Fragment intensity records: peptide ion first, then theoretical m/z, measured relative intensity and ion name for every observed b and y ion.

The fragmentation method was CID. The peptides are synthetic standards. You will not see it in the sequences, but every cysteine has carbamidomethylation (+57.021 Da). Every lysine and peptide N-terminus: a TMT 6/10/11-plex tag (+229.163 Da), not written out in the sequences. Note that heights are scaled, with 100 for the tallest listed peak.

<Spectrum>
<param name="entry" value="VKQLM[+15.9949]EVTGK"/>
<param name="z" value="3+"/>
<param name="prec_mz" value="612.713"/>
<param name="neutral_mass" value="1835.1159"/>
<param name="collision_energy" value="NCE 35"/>
<masses>407.781 433.297 464.323 534.345 537.841 602.362 633.413 651.896 702.420 762.456</masses>
<heights>25 50 50 100 25 75 50 100 25 50</heights>
<assignment>"b3^2" "y2" "b4^2" "y3" "b5^2" "b6^2" "y4" "b7^2" "b8^2" "y5"</assignment>
</Spectrum>

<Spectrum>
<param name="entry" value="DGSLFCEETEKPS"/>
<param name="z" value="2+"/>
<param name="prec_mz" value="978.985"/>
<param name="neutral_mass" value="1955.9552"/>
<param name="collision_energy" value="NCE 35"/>
<masses>345.197 402.219 489.251 560.361 602.335 689.403 749.403 790.451 877.937 909.434 919.493 926.464 1038.476 1048.536 1167.519 1208.567 1268.567 1355.635 1397.609 1468.719 1612.773</masses>
<heights>13 2 7 6 8 3 10 8 100 6 6 8 8 4 11 8 4 7 15 2 7</heights>
<assignment>"b1" "b2" "b3" "y3" "b4" "y4" "b5" "y5" "b11^2" "b6" "y6" "b12^2" "b7" "y7" "b8" "y8" "b9" "y9" "b10" "y10" "y12"</assignment>
</Spectrum>

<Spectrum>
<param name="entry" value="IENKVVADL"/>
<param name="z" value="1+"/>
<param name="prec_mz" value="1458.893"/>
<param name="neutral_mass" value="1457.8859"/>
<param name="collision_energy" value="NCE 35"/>
<masses>472.297 586.340 873.561 943.598 987.604 1042.666 1116.646 1141.734 1212.772 1327.799</masses>
<heights>2 1 2 25 7 36 7 41 27 100</heights>
<assignment>"b2" "b3" "y6" "b4" "y7" "b5" "y8" "b6" "b7" "b8"</assignment>
</Spectrum>

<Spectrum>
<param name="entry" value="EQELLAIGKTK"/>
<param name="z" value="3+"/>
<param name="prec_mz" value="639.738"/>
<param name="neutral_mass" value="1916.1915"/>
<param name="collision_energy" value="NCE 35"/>
<masses>359.213 376.276 417.794 446.305 477.323 487.271 502.847 538.366 594.908 616.314 651.450 715.971 720.945 729.398 771.469 780.000 834.581 842.482 891.603 913.519 1004.687 1026.603 1075.724 1083.625 1188.808 1301.892 1430.935</masses>
<heights>43 38 11 100 54 16 76 75 47 67 65 41 45 64 55 64 12 36 66 64 36 29 24 15 2 2 2</heights>
<assignment>"b1" "y1" "y3^2" "y4^2" "y2" "b2" "y5^2" "y6^2" "y7^2" "b3" "y8^2" "y9^2" "b9^2" "b4" "b10^2" "y10^2" "y3" "b5" "y4" "b6" "y5" "b7" "y6" "b8" "y7" "y8" "y9"</assignment>
</Spectrum>

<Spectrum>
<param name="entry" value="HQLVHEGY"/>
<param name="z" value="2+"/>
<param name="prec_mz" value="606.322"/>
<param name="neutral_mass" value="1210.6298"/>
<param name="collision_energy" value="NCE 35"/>
<masses>182.081 239.103 354.224 359.182 367.229 368.145 422.753 487.274 495.288 505.204 515.785 608.372 707.440 717.357 844.499 845.415 1030.563</masses>
<heights>4 5 6 2 9 5 48 100 15 36 97 3 68 4 21 11 1</heights>
<assignment>"y1" "y2" "b4^2" "y6^2" "b1" "y3" "b5^2" "b6^2" "b2" "y4" "b7^2" "b3" "b4" "y6" "b5" "y7" "b7"</assignment>
</Spectrum>